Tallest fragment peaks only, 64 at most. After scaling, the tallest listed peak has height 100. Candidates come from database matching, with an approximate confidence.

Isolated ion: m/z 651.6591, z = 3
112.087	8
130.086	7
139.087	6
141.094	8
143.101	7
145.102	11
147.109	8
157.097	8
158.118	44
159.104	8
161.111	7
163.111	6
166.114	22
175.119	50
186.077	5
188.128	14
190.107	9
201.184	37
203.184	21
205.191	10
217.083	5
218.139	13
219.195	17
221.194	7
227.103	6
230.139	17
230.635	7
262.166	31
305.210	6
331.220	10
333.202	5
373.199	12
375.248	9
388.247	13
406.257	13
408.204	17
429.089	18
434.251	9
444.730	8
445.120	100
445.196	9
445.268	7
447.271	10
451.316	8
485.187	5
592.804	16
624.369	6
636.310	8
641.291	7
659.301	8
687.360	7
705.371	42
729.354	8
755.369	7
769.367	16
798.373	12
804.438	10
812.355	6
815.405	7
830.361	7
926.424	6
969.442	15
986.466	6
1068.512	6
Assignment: (itraq8)-TM(ox)TDVVGNPEEERR - very high
Modifications: an iTRAQ 8-plex tag on the N-terminus and oxidation on M2
Mass error: -1.1 ppm
Intensity explained: 32%
Backbone bonds with an ion: 7 of 13
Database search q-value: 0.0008
Protein: SWI/SNF related, matrix associated, actin dependent regulator of chromatin, subfamily d, member 1 (Smarcd1, D3ZBS9)
Protein positions: 540-553
Order not shown by the fragments: M2-D4, G7-N8, P9-E11
Annotated peaks: 112.09 Imm-R-NH3; 166.11 y2++; 175.12 y1; 230.64 y3++; 305.21 whole tag; 331.22 y2; 406.26 b1; 408.20 y6++; 485.19 PEEE internal; 592.80 y10++; 641.29 PEEER internal; 705.37 b4-CH4SO; 769.37 b4; 798.37 y6-NH3; 804.44 b5-CH4SO; 815.41 y6; 969.44 y8-NH3; 986.47 y8; 1068.51 y9-NH3

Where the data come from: Taxonomy: Rattus rattus. Experimental condition: material: INS-1E insulinoma cells; strain: INS-1E. Digestion enzyme: trypsin. Fragment spectra were generated by HCD and measured on LTQ Orbitrap Velos.